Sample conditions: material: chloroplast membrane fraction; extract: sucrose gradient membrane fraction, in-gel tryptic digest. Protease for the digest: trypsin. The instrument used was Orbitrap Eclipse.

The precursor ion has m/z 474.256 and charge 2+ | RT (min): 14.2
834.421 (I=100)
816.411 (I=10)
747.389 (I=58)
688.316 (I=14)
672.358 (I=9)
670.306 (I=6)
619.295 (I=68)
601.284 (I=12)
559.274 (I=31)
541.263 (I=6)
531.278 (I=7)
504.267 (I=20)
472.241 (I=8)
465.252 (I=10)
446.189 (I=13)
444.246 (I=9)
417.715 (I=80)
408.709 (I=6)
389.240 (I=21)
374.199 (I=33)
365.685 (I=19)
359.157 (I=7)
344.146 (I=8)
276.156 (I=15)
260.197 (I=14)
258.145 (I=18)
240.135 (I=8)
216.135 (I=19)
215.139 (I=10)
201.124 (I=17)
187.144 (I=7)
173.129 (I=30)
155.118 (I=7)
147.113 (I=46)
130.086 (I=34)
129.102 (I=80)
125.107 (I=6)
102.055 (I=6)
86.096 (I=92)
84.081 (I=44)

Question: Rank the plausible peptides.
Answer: LSKDDIEK, very high

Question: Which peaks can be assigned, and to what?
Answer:
  84.081 immonium K-NH3
  86.096 immonium L/I
  102.055 immonium E
  129.102 y1-H2O
  130.086 y1-NH3
  147.113 y1
  173.129 a2
  201.124 b2
  216.135 SK internal
  258.145 y2-H2O
  276.156 y2
  344.146 DDI internal
  359.157 KDD internal
  365.685 y6-NH3++
  374.199 y6++
  389.240 y3
  408.709 y7-H2O++
  417.715 y7++
  444.246 b4
  446.189 SKDD internal
  465.252 precursor-H2O++
  472.241 KDDI internal
  504.267 y4
  531.278 a5
  541.263 b5-H2O
  559.274 b5
  601.284 y5-H2O
  619.295 y5
  672.358 b6
  747.389 y6
  816.411 y7-H2O
  834.421 y7